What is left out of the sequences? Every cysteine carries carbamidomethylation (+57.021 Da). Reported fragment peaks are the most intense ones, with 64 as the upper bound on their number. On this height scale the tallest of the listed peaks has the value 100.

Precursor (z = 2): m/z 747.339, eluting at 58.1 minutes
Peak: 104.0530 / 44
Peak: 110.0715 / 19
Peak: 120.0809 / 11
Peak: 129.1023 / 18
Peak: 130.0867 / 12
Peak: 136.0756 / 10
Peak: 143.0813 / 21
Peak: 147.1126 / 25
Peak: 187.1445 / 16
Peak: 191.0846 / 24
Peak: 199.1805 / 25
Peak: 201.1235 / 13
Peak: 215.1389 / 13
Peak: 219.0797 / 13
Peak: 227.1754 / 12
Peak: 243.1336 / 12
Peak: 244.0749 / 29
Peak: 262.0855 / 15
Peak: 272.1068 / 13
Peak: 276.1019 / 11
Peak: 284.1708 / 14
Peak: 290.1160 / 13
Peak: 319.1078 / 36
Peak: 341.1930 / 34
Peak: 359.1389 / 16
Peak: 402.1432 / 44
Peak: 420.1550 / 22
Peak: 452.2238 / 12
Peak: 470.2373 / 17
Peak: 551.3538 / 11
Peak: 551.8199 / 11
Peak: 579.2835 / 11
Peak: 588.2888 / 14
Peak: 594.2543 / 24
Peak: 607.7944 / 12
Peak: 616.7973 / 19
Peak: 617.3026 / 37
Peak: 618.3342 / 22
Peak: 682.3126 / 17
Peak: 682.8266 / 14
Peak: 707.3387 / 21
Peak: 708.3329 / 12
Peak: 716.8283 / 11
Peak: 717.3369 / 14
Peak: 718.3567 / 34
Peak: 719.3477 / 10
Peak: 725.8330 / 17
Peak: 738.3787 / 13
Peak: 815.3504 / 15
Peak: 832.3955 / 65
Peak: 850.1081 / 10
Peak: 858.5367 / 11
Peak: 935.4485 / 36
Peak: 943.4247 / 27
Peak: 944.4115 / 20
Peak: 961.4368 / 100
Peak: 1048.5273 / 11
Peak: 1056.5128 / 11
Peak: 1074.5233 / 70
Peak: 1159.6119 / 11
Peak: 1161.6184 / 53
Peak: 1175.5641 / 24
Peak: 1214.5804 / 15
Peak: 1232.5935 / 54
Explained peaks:
ion	m/z
y1	147.1126
y2	284.1708
y3	341.1930
y4	470.2373
y5	617.3026
y6	718.3567
y7	832.3955
y8	961.4368
y9	1074.5233
y10	1175.5641
y10²⁺	588.2888
y11	1232.5935
y11²⁺	616.7973
y12²⁺	682.3126
b2	262.0855
b3	319.1078
b4	420.1550
y1-H2O	129.1023
y1-NH3	130.0867
y4-H2O	452.2238
y8-H2O	943.4247
y8-NH3	944.4115
y9-H2O	1056.5128
y10-H2O²⁺	579.2835
y11-H2O	1214.5804
y11-H2O²⁺	607.7944
b2-H2O	244.0749
b4-H2O	402.1432
internal TL-CO	187.1445
internal TL	215.1389
internal LE	243.1336
internal MGT-H2O	272.1068
internal MGT	290.1160
imm M	104.0530
imm H	110.0715
imm F	120.0809
Candidate sequences:
* [+43.0058]-SMGTLENTFEGHK | 0.99
Molecular formula: C62H96N18O23S
Protein: Mis18-binding protein 1 (MIS18BP1, Q6P0N0)
Order taken from the database: none

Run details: Taxonomy: Homo sapiens. Sample conditions: strain: U2OS; treatment: hydroxyurea; time: 24 h; extract: His10-SUMO-2 conjugate purification (denaturing). The sample was digested using trypsin. Fragment ions were generated by HCD.